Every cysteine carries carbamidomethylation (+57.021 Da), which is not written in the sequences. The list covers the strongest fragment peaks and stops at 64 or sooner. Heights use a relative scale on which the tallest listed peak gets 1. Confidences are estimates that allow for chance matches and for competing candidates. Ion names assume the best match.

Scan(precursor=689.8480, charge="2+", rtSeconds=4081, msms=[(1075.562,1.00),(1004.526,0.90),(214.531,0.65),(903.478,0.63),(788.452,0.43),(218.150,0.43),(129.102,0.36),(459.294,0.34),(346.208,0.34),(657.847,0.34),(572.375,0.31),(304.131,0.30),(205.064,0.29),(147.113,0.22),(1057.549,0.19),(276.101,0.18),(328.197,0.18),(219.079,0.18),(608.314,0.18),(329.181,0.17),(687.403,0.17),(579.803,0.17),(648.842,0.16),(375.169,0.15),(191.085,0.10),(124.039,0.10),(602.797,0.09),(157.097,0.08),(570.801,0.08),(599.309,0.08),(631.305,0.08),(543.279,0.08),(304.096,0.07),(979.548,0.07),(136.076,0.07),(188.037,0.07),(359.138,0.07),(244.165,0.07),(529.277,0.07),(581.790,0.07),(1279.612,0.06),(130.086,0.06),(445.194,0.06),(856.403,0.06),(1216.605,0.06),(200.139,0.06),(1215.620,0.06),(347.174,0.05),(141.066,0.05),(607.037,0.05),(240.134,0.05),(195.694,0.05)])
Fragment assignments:
147.113,y1 +K
218.150,y2 +A
346.208,y3 +Q
459.294,y4 +L
572.375,y5 +L
687.403,y6 +D
788.452,y7 +T
903.478,y8 +D
1004.526,y9 +T
1075.562,y10 +A
1279.612,y12 +GM[+15.9949]
157.097,b2 +VG
304.131,b3 +M[+15.9949]
375.169,b4 +A
130.086,y1-NH3
200.139,y2-H2O
328.197,y3-H2O
329.181,y3-NH3
1057.549,y10-H2O
529.277,y10-H2O++
602.797,y11-H2O++
1215.620,y12-CH4SO
631.305,y12-H2O++
240.134,b3-CH4SO
856.403,b9-CH4SO
129.102,a2
347.174,a4
657.847,prec-CH4SO++
191.085,int(M[+15.9949]A-CO)
205.064,int(GM[+15.9949])
219.079,int(M[+15.9949]A)
276.101,int(GM[+15.9949]A)
445.194,int(DTDL)
Peptide matches:
1) VGM[+15.9949]ATDTDLLQAK [firm]
Molecular formula: C57H99N15O22S
Calculated mass: 1377.6810 Da
Source protein: Outer membrane efflux protein (NAMH_1440, B9L644)
Position in protein: 208-220
Neutral mass: 1377.681 Da
Order not fixed by the main ion series: none

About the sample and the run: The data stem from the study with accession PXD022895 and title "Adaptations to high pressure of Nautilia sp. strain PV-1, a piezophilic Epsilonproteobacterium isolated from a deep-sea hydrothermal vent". Taxonomy: Nautilia sp. PV-1. The study examines how hydrostatic pressure affects protein expression in a piezophilic, thermophilic, chemolithoautotrophic deep-sea vent bacterium. Cells were grown in a high-pressure continuous culture at high pressure (20 MPa) and low pressure, and in low-pressure batch culture, and compared by label-free spectral-counting proteomics with two biological and two technical replicates. Sample conditions: strain: PV-1; material: cells; genome: NZ_CP026530. Proteins were cut into peptides with trypsin. MS used: Q Exactive HF.